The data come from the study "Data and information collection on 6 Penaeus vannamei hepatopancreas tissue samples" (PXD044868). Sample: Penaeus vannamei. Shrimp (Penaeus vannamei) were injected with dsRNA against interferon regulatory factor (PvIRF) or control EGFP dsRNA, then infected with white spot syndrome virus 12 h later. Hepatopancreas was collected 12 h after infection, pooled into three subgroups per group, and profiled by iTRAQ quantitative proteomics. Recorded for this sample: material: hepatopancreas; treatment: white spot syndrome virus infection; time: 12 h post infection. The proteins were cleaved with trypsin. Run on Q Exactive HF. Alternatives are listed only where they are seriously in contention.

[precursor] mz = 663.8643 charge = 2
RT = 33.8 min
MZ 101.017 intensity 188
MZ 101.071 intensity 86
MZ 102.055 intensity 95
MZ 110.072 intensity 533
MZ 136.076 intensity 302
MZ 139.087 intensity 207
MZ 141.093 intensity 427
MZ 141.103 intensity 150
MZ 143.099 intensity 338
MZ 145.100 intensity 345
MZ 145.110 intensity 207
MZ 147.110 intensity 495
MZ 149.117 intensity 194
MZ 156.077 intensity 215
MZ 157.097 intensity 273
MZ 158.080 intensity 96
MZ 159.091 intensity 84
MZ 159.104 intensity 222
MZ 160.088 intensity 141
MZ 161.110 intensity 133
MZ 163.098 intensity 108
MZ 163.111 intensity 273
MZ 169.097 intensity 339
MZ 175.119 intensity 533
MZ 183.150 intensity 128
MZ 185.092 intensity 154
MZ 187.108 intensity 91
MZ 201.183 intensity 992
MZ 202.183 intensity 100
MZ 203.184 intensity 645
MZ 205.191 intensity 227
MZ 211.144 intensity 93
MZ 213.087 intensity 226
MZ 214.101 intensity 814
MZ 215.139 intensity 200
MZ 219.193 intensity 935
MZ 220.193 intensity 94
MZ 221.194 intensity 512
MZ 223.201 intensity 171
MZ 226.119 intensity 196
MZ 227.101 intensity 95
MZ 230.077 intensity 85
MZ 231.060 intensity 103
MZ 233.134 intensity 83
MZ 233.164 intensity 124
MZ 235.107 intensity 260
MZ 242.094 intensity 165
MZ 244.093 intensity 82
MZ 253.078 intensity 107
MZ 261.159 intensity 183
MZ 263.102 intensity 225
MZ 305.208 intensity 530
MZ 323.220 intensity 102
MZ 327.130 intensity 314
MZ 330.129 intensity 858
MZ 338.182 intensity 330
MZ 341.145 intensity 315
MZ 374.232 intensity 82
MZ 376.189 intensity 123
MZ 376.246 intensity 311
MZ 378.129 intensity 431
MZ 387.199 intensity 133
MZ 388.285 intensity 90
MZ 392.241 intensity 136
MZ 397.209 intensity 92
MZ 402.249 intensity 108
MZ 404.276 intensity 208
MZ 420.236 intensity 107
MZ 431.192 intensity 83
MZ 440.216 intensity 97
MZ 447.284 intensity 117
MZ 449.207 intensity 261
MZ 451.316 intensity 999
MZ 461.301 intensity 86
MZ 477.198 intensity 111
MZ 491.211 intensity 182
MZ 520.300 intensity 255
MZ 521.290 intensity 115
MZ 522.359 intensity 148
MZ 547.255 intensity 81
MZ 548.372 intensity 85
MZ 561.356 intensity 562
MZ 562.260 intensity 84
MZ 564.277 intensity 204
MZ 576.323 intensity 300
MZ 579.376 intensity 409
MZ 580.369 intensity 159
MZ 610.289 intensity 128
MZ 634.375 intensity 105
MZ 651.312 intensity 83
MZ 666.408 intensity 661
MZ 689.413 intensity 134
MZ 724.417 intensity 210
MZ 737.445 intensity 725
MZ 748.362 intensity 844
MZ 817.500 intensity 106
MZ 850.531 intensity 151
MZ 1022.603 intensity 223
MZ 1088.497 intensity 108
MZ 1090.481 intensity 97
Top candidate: VDDFLASGAK(+304.21) (confidence 99%)
Mods: an iTRAQ 8-plex tag on K10
Precursor mass error: +0.5 ppm
Cleavages seen: 7 of 9
Protein match: 6-phosphogluconate dehydrogenase, decarboxylating (C7M84_002841, A0A423TPQ2)
Organism: Penaeus vannamei
Stretches of unproven order: V1-D3
Peak identities: 187.108 is a2, 330.129 is b3, 451.316 is y1, 477.198 is b4, 522.359 is y2, 579.376 is y3, 666.408 is y4, 737.445 is y5, 850.531 is y6